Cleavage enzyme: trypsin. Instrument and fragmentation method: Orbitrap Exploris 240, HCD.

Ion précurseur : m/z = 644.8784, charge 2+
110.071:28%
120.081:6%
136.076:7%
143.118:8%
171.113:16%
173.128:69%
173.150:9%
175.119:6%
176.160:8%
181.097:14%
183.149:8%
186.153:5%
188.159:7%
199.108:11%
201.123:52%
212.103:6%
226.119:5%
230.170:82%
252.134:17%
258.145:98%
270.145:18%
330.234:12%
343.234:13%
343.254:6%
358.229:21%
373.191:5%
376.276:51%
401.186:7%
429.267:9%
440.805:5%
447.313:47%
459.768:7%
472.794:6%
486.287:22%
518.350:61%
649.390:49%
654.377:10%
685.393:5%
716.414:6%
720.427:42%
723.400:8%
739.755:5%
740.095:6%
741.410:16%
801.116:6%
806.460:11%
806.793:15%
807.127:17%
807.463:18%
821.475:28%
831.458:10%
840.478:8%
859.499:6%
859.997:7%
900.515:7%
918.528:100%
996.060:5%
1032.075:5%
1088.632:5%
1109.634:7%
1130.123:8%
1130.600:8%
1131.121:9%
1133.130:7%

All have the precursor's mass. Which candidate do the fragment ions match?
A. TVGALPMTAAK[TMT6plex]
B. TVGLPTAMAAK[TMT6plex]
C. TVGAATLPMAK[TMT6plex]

The peptide is TVGLPTAMAAK[TMT6plex] (B).

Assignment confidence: 0.99
Matched peaks:
* 143.118 = GL-CO internal
* 171.113 = GL internal
* 173.128 = a2
* 181.097 = PT-H2O internal
* 199.108 = PT internal
* 201.123 = b2
* 230.170 = intact tag
* 252.134 = PTA-H2O internal
* 258.145 = b3
* 270.145 = PTA internal
* 376.276 = y1
* 401.186 = PTAM internal
* 447.313 = y2
* 459.768 = y7++
* 518.350 = y3
* 649.390 = y4
* 720.427 = y5
* 821.475 = y6
* 900.515 = y7-H2O
* 918.528 = y7
* 1088.632 = y9